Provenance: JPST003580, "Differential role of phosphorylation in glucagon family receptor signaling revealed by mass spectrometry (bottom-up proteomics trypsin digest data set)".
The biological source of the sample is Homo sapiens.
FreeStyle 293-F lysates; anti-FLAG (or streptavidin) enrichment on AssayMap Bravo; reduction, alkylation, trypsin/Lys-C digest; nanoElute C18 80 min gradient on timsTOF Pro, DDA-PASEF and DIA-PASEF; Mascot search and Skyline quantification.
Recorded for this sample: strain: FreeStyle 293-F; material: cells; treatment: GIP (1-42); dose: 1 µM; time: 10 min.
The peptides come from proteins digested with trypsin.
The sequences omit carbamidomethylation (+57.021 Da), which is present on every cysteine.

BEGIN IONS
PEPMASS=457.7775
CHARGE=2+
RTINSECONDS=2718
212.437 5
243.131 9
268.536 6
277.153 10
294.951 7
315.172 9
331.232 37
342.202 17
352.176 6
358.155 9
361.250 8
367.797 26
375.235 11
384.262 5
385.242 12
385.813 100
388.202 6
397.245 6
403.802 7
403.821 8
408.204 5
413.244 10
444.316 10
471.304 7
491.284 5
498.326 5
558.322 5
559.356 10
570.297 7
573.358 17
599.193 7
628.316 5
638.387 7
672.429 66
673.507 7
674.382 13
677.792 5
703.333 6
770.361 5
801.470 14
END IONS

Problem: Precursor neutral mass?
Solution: In daltons, 913.540, from (m/z − 1.00728) × 2.

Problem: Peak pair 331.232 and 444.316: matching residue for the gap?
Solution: A difference of 113.084 is observed; it matches leucine or isoleucine (L/I), residue mass 113.084.

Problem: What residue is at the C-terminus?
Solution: Lysine (K).

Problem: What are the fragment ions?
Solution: y3 +AIK = 331.232; y4 +I = 444.316; y5 +E = 573.358; y6 +V = 672.429; y7 +E = 801.470; b2 +LE = 243.131; b3 +V = 342.202

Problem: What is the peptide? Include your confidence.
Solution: LEVEIAIK
Est. probability: 99%
Runners-up: none in contention

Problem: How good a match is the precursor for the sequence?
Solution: Calculation gives m/z 457.7815, hence an error of -8.7 ppm.

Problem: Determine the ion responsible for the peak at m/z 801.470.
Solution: m/z 801.470, ion y7, the last 7 residues (EVEIAIK), charge 1+.